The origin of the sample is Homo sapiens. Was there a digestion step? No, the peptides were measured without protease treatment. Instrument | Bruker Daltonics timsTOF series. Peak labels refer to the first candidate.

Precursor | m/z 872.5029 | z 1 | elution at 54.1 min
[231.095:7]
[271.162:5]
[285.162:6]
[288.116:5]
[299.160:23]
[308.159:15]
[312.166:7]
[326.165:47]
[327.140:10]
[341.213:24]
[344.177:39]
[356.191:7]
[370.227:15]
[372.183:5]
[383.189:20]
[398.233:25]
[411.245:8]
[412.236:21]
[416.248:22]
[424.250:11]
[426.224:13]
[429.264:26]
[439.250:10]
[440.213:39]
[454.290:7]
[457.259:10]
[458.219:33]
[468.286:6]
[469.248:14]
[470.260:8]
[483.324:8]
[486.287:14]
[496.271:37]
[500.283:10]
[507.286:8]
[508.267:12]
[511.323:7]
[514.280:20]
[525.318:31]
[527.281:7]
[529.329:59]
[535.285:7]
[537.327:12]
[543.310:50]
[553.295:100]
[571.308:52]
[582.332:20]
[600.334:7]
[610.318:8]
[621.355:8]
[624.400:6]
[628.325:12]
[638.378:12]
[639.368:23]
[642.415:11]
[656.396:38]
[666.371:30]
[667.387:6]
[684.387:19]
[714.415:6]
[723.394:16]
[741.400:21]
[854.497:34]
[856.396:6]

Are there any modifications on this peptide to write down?
None.

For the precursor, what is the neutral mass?
The m/z less the proton mass (1.00728), all multiplied by 1, is 871.496 Da.

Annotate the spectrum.
416.248 y5 | 529.329 y6 +L | 642.415 y7 +I | 231.095 b2 +ET | 344.177 b3 +I | 457.259 b4 +L | 514.280 b5 +G | 571.308 b6 +G | 684.387 b7 +L | 741.400 b8 +G | 341.213 y4-H2O | 439.250 b4-H2O | 496.271 b5-H2O | 553.295 b6-H2O | 666.371 b7-H2O | 723.394 b8-H2O | 429.264 a4 | 486.287 a5 | 543.310 a6 | 656.396 a7 | 854.497 parent-H2O

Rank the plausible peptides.
#1 ETILGGLGL, 99%

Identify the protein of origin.
Aflatoxin B1 aldehyde reductase member 2 (AKR7A2, O43488), residues 83 to 91; it is shared, with other genes numbering 2.

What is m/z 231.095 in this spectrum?
The identity of the m/z 231.095 peak is b2: the first 2 residues (ET), charge 1+.

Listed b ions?
b2, b3, b4, b5, b6, b7 and b8.

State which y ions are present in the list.
y5, y6 and y7.